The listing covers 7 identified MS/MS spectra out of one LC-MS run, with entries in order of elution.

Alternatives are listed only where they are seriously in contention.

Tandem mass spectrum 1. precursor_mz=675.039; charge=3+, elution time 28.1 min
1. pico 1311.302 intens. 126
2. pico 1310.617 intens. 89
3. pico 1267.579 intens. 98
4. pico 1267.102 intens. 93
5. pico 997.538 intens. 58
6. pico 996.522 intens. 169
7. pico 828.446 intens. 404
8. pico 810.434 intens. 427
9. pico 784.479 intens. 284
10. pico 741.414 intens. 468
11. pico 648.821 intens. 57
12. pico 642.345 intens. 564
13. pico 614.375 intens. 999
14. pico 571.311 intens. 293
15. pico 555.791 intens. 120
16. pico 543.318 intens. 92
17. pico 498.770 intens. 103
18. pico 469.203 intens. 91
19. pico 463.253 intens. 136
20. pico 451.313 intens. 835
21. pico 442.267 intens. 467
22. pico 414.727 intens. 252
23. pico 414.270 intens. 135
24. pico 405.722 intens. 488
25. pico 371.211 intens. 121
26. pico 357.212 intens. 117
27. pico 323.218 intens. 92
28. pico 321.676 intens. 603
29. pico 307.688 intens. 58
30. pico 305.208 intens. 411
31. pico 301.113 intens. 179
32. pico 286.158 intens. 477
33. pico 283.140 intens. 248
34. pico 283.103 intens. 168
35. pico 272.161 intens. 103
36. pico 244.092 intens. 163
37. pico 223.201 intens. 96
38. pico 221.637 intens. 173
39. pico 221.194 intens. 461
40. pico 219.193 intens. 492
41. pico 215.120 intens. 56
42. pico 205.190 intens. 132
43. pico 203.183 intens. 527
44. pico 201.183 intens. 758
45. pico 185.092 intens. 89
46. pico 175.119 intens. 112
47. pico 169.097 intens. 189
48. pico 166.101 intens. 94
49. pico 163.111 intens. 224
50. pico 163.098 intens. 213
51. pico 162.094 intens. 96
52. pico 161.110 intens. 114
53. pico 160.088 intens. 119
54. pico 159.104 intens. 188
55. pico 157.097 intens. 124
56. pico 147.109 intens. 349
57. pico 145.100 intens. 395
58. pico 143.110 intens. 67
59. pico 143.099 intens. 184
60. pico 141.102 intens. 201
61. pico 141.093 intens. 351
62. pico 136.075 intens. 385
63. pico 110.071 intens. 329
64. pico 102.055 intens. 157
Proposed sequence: [iTRAQ8plex]-HEAVSPANEGIYK[iTRAQ8plex] (near certain)
Mods: an iTRAQ 8-plex tag on the N-terminus and an iTRAQ 8-plex tag on K13; Cleavages seen: 12 of 12; Protein's organism: Trichinella pseudospiralis; Stretches of unproven order: none
Fragment annotation: 102.055 is E immonium | 110.071 is H immonium | 136.075 is Y immonium | 141.102 is PA-CO internal | 157.097 is SP-CO internal | 169.097 is PA internal | 185.092 is SP internal | 221.637 is b1++ | 244.092 is NE internal | 283.103 is NEG-H2O internal | 283.140 is PAN internal | 286.158 is b2++ | 301.113 is NEG internal | 305.208 is whole tag | 307.688 is y2++ | 321.676 is b3++ | 371.211 is b4++ | 405.722 is b5-H2O++ | 414.270 is a1 | 414.727 is b5++ | 442.267 is b1 | 451.313 is y1 | 463.253 is b6++ | 469.203 is PANEG internal | 498.770 is b7++ | 543.318 is a2 | 555.791 is b8++ | 571.311 is b2 | 614.375 is y2 | 642.345 is b3 | 648.821 is b10++ | 741.414 is b4 | 784.479 is y4 | 810.434 is b5-H2O | 828.446 is b5 | 996.522 is b7

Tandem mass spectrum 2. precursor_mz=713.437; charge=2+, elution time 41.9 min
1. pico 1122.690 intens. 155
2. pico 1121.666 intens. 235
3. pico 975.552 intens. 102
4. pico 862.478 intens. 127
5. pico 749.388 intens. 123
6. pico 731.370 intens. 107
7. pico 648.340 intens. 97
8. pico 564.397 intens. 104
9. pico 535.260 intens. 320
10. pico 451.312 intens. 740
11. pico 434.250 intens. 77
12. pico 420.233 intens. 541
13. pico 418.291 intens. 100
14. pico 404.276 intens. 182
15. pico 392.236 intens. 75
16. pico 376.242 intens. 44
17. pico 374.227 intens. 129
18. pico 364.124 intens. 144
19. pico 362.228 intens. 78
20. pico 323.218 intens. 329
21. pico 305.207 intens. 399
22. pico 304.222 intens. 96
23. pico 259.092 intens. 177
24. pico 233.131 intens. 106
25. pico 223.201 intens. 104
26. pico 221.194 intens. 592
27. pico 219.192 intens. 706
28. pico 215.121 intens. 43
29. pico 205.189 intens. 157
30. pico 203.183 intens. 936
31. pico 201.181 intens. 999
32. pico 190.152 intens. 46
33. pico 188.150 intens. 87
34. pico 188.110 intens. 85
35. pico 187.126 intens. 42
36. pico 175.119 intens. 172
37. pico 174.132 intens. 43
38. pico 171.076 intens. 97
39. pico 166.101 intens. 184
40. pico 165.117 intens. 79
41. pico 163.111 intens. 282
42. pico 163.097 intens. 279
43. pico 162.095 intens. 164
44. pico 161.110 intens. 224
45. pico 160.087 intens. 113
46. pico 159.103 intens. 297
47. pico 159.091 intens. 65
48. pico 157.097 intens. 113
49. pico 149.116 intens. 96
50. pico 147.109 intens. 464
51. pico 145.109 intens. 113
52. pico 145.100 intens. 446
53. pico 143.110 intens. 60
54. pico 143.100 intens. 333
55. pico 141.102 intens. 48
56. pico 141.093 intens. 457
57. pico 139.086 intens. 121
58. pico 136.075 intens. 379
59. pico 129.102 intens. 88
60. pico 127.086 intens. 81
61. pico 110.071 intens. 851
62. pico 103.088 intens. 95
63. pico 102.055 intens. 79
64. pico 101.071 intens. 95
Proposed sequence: [iTRAQ8plex]-DLDTLIK[iTRAQ8plex] (very likely)
Mods: an iTRAQ 8-plex tag on the N-terminus and an iTRAQ 8-plex tag on K7; Cleavages seen: 5 of 6; Protein's organism: Trichinella pseudospiralis; Stretches of unproven order: L2-D3
Fragment annotation: 305.207 is whole tag | 392.236 is a1 | 420.233 is b1 | 451.312 is y1 | 564.397 is y2 | 648.340 is b3 | 731.370 is b4-H2O | 749.388 is b4 | 862.478 is b5 | 975.552 is b6

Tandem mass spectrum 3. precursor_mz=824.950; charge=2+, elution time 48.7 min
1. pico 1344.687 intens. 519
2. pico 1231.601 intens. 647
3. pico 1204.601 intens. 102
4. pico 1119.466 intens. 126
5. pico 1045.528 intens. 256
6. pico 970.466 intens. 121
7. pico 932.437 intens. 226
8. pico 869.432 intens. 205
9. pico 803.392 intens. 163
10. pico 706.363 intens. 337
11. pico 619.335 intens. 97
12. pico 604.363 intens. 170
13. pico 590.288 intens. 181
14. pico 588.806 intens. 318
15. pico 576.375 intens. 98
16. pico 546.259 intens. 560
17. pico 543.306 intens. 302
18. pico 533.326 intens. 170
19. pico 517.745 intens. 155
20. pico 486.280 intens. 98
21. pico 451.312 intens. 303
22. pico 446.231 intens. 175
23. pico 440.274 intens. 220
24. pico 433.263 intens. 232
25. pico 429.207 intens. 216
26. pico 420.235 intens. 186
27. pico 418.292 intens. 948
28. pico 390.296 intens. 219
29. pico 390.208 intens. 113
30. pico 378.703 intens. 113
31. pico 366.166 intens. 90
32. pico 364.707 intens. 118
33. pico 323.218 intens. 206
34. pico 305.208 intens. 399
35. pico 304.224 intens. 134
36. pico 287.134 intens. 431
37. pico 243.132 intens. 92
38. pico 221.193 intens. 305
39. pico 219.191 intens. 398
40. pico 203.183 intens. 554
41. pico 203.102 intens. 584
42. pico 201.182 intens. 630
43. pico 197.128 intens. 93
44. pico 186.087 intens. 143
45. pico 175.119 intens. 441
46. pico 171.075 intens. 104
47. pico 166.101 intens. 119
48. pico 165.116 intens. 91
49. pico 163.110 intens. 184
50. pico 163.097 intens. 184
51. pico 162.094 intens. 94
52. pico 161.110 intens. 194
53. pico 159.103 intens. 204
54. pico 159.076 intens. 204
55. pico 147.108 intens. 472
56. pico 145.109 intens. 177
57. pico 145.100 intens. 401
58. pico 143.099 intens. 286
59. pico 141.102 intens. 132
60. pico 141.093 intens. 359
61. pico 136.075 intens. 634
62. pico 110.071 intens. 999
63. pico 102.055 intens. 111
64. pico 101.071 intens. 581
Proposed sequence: [iTRAQ8plex]-IWLENVGSPSSR (near certain)
Mods: an iTRAQ 8-plex tag on the N-terminus; Cleavages seen: 7 of 11; Stretches of unproven order: N5-V6, G7-S8, P9-S11
Fragment annotation: 102.055 is E immonium | 175.119 is y1 | 287.134 is y6-NH3++ | 390.296 is a1 | 418.292 is b1 | 429.207 is y4-NH3 | 446.231 is y4 | 576.375 is a2 | 590.288 is y6 | 604.363 is b2 | 803.392 is y8 | 932.437 is y9 | 1045.528 is y10 | 1231.601 is y11

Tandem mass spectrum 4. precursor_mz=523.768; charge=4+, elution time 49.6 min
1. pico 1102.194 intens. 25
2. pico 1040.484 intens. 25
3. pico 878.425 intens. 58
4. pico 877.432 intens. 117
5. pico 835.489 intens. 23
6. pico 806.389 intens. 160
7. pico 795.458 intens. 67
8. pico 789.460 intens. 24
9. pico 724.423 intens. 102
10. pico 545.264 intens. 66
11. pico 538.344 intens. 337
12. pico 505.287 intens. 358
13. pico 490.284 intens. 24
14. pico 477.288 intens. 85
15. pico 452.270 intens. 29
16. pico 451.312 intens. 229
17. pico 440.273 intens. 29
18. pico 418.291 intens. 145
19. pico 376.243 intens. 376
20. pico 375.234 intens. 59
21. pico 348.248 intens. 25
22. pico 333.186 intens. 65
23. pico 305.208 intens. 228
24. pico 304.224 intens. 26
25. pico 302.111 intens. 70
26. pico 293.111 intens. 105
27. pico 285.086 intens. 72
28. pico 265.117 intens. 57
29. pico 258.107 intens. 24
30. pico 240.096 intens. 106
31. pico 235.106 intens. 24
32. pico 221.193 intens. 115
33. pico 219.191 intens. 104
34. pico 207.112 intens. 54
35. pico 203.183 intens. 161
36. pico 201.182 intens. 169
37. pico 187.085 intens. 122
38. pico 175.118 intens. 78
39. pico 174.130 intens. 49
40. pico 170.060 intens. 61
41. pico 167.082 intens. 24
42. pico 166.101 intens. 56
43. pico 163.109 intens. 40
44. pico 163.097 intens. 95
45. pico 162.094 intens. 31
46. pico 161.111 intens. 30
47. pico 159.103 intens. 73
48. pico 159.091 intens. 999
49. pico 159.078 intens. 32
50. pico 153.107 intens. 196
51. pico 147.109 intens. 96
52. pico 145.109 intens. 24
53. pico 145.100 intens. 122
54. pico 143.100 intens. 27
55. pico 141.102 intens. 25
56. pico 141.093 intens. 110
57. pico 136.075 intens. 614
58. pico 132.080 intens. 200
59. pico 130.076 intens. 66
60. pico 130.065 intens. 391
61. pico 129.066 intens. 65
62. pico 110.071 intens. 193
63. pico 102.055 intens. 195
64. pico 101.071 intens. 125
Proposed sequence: [iTRAQ8plex]-AEWDAYEQAWSK[iTRAQ8plex] (near certain)
Mods: an iTRAQ 8-plex tag on the N-terminus and an iTRAQ 8-plex tag on K12; Cleavages seen: 9 of 11; Stretches of unproven order: W3-D4, E7-Q8
Fragment annotation: 101.071 is Q immonium | 102.055 is E immonium | 136.075 is Y immonium | 159.091 is W immonium | 207.112 is AY-CO internal | 235.106 is AY internal | 240.096 is EQ-H2O internal | 258.107 is EQ internal | 265.117 is YE-CO internal | 293.111 is YE internal | 302.111 is WD internal | 305.208 is whole tag | 348.248 is a1 | 376.243 is b1 | 451.312 is y1 | 477.288 is a2 | 505.287 is b2 | 538.344 is y2 | 724.423 is y3 | 795.458 is y4 | 806.389 is b4 | 877.432 is b5 | 1040.484 is b6

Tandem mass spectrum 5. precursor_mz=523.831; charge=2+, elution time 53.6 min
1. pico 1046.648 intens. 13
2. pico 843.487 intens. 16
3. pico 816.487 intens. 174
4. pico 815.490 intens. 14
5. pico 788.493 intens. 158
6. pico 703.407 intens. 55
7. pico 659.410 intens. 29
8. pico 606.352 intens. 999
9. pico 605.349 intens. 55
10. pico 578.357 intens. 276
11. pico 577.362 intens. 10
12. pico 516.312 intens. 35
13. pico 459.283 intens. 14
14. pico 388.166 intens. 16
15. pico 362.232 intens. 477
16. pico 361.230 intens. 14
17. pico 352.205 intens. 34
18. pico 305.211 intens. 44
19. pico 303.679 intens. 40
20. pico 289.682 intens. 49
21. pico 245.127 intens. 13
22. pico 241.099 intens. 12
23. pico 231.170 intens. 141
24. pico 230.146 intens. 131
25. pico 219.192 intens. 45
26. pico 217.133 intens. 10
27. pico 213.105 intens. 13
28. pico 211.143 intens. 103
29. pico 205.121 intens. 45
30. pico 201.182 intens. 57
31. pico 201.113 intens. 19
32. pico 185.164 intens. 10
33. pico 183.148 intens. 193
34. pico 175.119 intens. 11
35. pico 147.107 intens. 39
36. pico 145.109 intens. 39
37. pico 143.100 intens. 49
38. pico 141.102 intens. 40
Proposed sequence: [iTRAQ8plex]-GPFPIIV (very likely)
Mods: an iTRAQ 8-plex tag on the N-terminus; Cleavages seen: 5 of 6; Protein's organism: Bos taurus; Stretches of unproven order: I6-V7
Fragment annotation: 183.148 is PI-CO internal | 211.143 is PI internal | 217.133 is PF-CO internal | 231.170 is y2 | 245.127 is PF internal | 305.211 is whole tag | 362.232 is b1 | 459.283 is b2 | 578.357 is a3 | 606.352 is b3 | 703.407 is b4 | 788.493 is a5 | 816.487 is b5 | 1046.648 is precursor

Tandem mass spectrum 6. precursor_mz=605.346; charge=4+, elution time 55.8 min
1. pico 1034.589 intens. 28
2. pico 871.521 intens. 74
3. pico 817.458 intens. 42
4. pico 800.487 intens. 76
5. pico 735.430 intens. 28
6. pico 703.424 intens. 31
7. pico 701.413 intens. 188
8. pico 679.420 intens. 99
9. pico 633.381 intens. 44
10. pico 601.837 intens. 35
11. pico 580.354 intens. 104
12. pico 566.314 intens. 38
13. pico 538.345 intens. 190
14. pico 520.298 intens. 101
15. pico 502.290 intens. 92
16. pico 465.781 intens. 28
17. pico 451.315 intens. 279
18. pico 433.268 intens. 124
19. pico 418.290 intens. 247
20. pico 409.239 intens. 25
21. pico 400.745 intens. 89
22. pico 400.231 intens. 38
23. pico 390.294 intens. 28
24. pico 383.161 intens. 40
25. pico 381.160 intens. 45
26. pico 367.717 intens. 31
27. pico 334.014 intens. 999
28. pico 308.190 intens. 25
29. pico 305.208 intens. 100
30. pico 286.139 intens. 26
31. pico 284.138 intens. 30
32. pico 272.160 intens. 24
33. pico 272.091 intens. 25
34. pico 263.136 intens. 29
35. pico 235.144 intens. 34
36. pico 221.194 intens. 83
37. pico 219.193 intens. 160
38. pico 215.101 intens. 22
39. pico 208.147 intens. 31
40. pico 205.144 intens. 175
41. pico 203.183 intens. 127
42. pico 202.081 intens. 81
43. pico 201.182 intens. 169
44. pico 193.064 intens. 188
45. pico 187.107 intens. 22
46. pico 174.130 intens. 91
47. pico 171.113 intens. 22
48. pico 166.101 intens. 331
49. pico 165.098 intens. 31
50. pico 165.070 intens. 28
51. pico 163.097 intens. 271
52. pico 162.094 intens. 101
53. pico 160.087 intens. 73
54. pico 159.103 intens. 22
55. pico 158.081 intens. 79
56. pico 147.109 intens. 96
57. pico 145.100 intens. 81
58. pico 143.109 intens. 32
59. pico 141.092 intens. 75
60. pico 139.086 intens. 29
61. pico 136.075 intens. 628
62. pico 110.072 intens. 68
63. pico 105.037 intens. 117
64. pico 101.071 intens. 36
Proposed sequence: [iTRAQ8plex]-QSITTINSALAVDVYSK[iTRAQ8plex] (very likely)
Mods: an iTRAQ 8-plex tag on the N-terminus and an iTRAQ 8-plex tag on K17; Cleavages seen: 7 of 16; Stretches of unproven order: T4-D13
Fragment annotation: 101.071 is Q immonium | 136.075 is Y immonium | 272.160 is SAL internal | 286.139 is AVD internal | 305.208 is whole tag | 400.745 is y4++ | 433.268 is b1 | 451.315 is y1 | 502.290 is b2-H2O | 520.298 is b2 | 538.345 is y2 | 633.381 is b3 | 701.413 is y3 | 800.487 is y4 | 817.458 is b5-H2O

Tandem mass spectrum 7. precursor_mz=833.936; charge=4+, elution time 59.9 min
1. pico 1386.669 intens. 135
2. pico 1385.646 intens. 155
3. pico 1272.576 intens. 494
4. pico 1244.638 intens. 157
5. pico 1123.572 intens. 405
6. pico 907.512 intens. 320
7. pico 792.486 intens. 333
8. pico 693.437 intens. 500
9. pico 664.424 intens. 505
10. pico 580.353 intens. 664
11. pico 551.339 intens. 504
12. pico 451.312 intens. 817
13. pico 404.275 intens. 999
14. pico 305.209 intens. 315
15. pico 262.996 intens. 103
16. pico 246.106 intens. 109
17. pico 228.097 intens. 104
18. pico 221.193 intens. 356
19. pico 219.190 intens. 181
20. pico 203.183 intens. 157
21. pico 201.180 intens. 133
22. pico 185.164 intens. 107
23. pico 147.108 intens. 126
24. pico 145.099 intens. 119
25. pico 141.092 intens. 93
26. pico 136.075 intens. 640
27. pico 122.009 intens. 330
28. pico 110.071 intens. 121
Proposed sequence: [iTRAQ8plex]-VFLQDTDC[Methylthio]LVSSAVLFSYSDVLEK[iTRAQ8plex] (very likely)
Mods: an iTRAQ 8-plex tag on the N-terminus, methylthio (MMTS) blocking on C8 and an iTRAQ 8-plex tag on K24; Cleavages seen: 12 of 23; Stretches of unproven order: T6-D7, V10-F16, S17-V21
Fragment annotation: 136.075 is Y immonium | 228.097 is SSA-H2O internal | 246.106 is SSA internal | 305.209 is whole tag | 404.275 is b1 | 451.312 is y1 | 551.339 is b2 | 580.353 is y2 | 664.424 is b3 | 693.437 is y3 | 792.486 is b4 | 907.512 is b5 | 1123.572 is b7 | 1244.638 is y8 | 1272.576 is b8 | 1385.646 is b9

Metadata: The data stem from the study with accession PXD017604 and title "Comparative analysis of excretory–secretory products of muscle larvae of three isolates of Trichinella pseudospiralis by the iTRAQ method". The sample material stems from Trichinella pseudospiralis. Recorded for this sample: material: excretory-secretory products of muscle larvae; time: muscle larva stage; isolates mixed: USA, Australia, Russia (2 channels each). The peptides result from digestion with trypsin. The mass spectrometer was Q Exactive.